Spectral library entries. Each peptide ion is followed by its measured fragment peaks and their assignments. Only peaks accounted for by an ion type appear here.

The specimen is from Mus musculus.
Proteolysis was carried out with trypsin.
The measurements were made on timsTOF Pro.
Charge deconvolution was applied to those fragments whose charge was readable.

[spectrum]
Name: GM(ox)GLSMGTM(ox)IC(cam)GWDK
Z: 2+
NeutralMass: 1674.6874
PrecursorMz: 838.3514
Peak m/z	RelativeIntensity	assignment
205.067	4	b2+
262.084	7	b3+
262.139	4	y2+
462.201	7	b5+
505.240	9	y4+
565.242	3	a6+
575.229	3	b6-H2O+
593.241	7	b6+
665.269	20	y5+
925.388	4	y7+
1026.430	5	y8+
1083.457	29	y9+
1214.497	7	y10+
1301.525	13	y11+
1453.619	4	y13-H2O+
1675.695	100	parent+
ID confidence: 99%

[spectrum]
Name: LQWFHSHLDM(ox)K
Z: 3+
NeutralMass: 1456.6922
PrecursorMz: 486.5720
Peak m/z	RelativeIntensity	assignment
294.144	36	y2+
345.176	33	y3-CH4SO+
409.172	24	y3+
483.741	35	y8-CH4SO++
515.743	50	y8++
522.260	23	y4+
608.779	64	y9++
659.316	61	y5+
663.807	32	y10-H2O++
746.346	70	y6+
883.405	100	y7+
1152.545	54	y9-CH4SO+
1344.615	36	y10+
ID confidence: 99%